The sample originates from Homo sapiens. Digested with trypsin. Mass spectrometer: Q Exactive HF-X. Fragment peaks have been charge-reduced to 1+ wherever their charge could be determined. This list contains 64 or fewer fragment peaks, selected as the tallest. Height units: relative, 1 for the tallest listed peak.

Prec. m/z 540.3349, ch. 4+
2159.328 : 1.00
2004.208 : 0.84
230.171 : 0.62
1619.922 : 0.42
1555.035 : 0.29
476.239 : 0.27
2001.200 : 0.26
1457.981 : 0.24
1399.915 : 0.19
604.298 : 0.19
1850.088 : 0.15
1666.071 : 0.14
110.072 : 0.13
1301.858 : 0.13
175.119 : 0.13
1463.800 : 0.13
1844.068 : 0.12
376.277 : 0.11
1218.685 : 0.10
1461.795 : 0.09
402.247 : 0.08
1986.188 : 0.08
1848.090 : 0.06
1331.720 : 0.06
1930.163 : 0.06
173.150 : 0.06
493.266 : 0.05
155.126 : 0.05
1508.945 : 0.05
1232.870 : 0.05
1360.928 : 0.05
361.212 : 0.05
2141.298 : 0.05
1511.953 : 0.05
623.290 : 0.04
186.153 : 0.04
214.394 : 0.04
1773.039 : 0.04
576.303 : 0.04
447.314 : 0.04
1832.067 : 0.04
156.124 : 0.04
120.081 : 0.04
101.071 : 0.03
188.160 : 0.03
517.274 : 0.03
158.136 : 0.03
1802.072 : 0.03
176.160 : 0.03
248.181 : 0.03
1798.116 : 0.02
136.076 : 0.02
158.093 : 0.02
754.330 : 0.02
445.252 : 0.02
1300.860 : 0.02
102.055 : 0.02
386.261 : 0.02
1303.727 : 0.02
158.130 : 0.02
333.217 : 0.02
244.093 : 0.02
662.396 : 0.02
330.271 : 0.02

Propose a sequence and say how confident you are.
(tmt)-MDQPPQAK(tmt)K(tmt)AK(tmt) [very high]

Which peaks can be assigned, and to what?
101.071: immonium Q
230.171: tag ion
333.217: a1
361.212: b1
376.277: y1
447.314: y2
476.239: b2
576.303: a3
604.298: b3
1232.870: y5
1360.928: y6
1457.981: y7
1555.035: y8
1666.071: y9-NH3
1798.116: y10

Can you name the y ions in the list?
y1, y2, y5, y6, y7, y8 and y10.

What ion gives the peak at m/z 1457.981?
For m/z 1457.981, the assignment is y7: the last 7 residues (PQAKKAK), charge 1+.

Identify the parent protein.
Heat shock 70 kDa protein 4 (HSPA4, P34932), residues 561 to 571.

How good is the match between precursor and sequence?
By calculation the m/z is 540.3352, which means an error of -0.5 ppm.